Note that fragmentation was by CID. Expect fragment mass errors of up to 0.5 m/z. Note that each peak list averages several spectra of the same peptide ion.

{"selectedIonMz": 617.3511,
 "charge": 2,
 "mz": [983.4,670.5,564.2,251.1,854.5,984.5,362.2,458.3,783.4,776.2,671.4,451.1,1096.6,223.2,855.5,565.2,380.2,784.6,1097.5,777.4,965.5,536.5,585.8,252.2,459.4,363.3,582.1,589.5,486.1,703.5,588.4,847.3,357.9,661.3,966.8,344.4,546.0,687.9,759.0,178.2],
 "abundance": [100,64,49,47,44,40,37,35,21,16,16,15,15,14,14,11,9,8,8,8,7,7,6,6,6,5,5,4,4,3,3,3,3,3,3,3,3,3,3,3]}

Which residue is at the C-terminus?
R = arginine.

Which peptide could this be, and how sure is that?
1) HLEALPDALVR [0.99]

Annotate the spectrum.
  223.2 a_2
  251.1 b_2
  362.2 b_3-18
  363.3 b_3-18 13C
  380.2 b_3
  451.1 b_4
  458.3 y_4
  459.4 y_4 13C
  564.2 b_5
  565.2 b_5 13C
  661.3 b_6
  670.5 y_6
  671.4 y_6 13C
  776.2 b_7
  783.4 y_7
  784.6 y_7 13C
  847.3 b_8
  854.5 y_8
  855.5 y_8 13C
  965.5 y_9-18
  983.4 y_9
  984.5 y_9 13C
  1096.6 y_10
  1097.5 y_10 13C

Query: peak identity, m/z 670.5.
m/z 670.5 is labelled y_6, which refers to the last 6 residues (PDALVR), charge 1+.

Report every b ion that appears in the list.
b2, b3, b4, b5, b6, b7 and b8.

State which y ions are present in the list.
y4, y6, y7, y8, y9 and y10.